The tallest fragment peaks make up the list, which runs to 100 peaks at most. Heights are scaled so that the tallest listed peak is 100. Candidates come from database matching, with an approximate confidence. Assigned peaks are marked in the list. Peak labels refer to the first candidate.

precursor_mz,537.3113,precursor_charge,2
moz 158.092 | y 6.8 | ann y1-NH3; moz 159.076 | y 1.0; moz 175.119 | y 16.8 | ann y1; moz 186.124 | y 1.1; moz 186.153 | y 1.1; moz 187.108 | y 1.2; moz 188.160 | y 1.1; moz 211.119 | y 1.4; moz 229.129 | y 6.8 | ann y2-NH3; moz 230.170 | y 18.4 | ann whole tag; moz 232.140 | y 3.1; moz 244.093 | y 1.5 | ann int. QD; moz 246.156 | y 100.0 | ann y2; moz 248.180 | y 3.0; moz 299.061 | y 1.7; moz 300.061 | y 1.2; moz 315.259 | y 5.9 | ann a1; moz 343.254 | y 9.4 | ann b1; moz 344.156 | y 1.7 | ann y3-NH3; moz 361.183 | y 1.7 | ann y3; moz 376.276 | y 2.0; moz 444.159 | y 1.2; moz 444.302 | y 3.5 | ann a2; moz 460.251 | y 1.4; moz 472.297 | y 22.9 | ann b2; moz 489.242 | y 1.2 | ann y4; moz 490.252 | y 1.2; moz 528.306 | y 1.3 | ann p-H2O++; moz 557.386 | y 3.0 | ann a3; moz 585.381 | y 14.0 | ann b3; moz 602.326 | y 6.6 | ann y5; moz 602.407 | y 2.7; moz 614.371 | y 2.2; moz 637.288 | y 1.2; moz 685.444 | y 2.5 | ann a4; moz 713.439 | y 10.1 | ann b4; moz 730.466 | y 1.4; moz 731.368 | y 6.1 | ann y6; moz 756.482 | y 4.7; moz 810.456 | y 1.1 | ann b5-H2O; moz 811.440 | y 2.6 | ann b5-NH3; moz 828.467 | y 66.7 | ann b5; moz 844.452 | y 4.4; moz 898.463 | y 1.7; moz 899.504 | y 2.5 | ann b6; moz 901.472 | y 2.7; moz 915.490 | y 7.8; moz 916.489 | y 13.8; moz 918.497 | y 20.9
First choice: (+229.16)-LELQDAR - 0.99
Modified residues: a TMT 6/10/11-plex tag on the N-terminus | Molecular formula: C43[13C]4H81N12[15N]O15 | Calculated monoisotopic mass: 1072.6080 Da | Share of listed intensity explained: 79% | Backbone bonds with an ion: 6 of 6 | Neutral mass: 1072.608 Da

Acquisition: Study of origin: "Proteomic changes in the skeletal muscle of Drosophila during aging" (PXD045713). Sample organism: Drosophila melanogaster. Recorded for this sample: run type: fraction series; strain: w1118; material: thorax (skeletal muscle), male; mixed conditions: age 1 week and 8 weeks; fraction: 12. Digestion of the proteins employed trypsin. Fragmentation by HCD; spectra measured on Orbitrap Fusion.